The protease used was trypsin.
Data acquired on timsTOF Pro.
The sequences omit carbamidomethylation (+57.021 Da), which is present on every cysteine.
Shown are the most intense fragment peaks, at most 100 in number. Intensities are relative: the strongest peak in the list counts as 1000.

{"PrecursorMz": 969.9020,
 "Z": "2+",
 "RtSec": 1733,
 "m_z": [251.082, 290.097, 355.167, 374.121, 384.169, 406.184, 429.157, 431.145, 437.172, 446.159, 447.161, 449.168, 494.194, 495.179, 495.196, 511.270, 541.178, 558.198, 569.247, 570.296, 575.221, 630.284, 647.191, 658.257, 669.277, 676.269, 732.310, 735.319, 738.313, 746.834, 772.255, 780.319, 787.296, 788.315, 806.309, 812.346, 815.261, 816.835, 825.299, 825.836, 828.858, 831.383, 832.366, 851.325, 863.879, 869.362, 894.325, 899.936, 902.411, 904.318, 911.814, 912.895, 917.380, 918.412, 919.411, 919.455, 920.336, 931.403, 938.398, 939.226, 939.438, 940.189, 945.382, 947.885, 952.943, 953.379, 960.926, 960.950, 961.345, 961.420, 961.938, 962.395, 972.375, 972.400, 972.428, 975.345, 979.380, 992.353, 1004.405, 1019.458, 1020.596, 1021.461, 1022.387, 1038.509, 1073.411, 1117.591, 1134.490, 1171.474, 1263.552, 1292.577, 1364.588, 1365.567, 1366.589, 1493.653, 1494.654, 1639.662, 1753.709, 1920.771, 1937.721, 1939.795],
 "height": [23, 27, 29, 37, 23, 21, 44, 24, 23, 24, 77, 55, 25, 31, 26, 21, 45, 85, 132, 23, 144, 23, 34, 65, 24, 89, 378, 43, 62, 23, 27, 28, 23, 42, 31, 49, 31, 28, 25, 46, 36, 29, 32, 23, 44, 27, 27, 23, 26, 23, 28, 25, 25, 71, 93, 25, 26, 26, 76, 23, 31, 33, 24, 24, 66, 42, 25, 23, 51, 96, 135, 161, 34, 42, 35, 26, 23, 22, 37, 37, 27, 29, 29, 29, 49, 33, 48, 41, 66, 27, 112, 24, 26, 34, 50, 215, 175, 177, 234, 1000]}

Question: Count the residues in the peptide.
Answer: It has 16 residues.

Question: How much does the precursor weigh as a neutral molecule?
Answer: Computed: 1937.789 Da. Method: (m/z − 1.00728) × 2.

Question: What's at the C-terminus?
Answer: Arginine, i.e. R.

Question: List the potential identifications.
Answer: GQNM[Oxidation]QTEDTSVYYCAR
Confidence in the match: 99%

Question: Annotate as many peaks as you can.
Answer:
ion	m/z
y3	406.184
y4	569.247
y5	732.310
y6	831.383
y7	918.412
y8	1019.458
y9	1134.490
y11	1364.588
y13	1639.662
y14	1753.709
b4	447.161
b5	575.221
b6	676.269
b8	920.336
y12-NH3²⁺	738.313
b4-H2O	429.157
b5-NH3	558.198
b6-H2O	658.257
b7-H2O	787.296

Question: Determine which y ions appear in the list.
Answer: y3, y4, y5, y6, y7, y8, y9, y11, y13 and y14.

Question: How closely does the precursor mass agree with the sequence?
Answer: Calculated m/z: 969.9015; error: +0.6 ppm.

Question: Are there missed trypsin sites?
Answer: None.

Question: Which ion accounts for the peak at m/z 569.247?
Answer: Peak m/z 569.247 -> y4: the last 4 residues (YCAR), charge 1+.